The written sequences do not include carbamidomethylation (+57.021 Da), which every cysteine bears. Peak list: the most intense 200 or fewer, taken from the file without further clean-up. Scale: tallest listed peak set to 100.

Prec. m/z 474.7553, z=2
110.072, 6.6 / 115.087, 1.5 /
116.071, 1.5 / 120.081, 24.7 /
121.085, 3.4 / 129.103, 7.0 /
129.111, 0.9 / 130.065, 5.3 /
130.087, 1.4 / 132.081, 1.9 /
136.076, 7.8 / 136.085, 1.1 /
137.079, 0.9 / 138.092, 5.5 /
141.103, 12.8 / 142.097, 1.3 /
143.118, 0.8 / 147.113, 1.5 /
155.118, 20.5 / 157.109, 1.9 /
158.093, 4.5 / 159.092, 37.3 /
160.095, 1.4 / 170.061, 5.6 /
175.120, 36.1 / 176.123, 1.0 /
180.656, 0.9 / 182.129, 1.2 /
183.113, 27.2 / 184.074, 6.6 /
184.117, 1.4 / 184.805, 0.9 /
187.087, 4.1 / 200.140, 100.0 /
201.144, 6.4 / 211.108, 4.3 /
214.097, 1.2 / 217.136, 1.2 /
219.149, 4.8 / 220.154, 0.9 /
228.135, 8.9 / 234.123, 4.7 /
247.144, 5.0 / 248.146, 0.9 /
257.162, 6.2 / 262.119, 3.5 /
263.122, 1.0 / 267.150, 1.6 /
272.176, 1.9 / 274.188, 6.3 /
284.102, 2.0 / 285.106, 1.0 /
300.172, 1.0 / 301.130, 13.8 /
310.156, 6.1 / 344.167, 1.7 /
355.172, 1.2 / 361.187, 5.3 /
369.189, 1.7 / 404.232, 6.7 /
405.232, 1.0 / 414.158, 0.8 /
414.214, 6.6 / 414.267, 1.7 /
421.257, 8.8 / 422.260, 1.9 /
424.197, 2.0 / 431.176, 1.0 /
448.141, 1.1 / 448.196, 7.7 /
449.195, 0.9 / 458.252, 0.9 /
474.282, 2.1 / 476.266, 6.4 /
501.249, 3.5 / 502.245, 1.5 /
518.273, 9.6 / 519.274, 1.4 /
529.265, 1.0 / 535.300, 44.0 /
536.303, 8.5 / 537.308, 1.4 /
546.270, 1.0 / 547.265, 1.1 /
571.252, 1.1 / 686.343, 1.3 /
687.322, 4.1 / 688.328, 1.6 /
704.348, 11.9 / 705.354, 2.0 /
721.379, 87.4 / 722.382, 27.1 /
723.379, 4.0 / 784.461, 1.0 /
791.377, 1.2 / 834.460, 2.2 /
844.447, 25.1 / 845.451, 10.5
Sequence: NLWNFVR [0.99]
Mods: none; Theoretical neutral mass: 947.4977 Da; Explained intensity: 71%; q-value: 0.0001; Protein: Protein kinase activator (mob-2b, Q7SD46); Residues: 96-102; Stretches of unproven order: none
Labelled peaks:
- 175.120: y1 +R
- 274.188: y2 +V
- 421.257: y3 +F
- 535.300: y4 +N
- 721.379: y5 +W
- 834.460: y6 +L
- 228.135: b2 +NL
- 414.214: b3 +W
- 157.109: y1-H2O
- 158.093: y1-NH3
- 257.162: y2-NH3
- 404.232: y3-NH3
- 518.273: y4-NH3
- 704.348: y5-NH3
- 211.108: b2-NH3
- 200.140: a2
- 219.149: int(FV-CO)
- 234.123: int(NF-CO)
- 247.144: int(FV)
- 262.119: int(NF)
- 272.176: int(LW-CO)
- 300.172: int(LW)
- 301.130: int(WN)
- 361.187: int(NFV)
- 448.196: int(WNF)
- 547.265: int(WNFV)
- 120.081: imm(F)
- 159.092: imm(W)
- 121.085: imm(F)+i
- 160.095: imm(W)+i
- 176.123: y1+i
- 201.144: a2+i
- 220.154: int(FV-CO)+i
- 248.146: int(FV)+i
- 263.122: int(NF)+i
- 405.232: y3-NH3+i
- 422.260: y3+i
- 449.195: int(WNF)+i
- 519.274: y4-NH3+i
- 536.303: y4+i
- 537.308: y4+2i
- 705.354: y5-NH3+i
- 722.382: y5+i
- 723.379: y5+2i

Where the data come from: The sample is from Neurospora crassa. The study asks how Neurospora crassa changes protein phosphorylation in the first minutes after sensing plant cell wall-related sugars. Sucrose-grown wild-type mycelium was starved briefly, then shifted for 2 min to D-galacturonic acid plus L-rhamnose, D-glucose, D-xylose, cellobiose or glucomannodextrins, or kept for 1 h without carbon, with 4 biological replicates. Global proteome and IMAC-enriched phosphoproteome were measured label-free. Experimental condition: strain: FGSC 2489; genotype: wild type; medium: Vogel's salts, pre-grown on 2% sucrose; treatment: D-xylose; dose: 2 mM; time: 2 minute. Protease for the digest: trypsin. Data acquired on Q Exactive.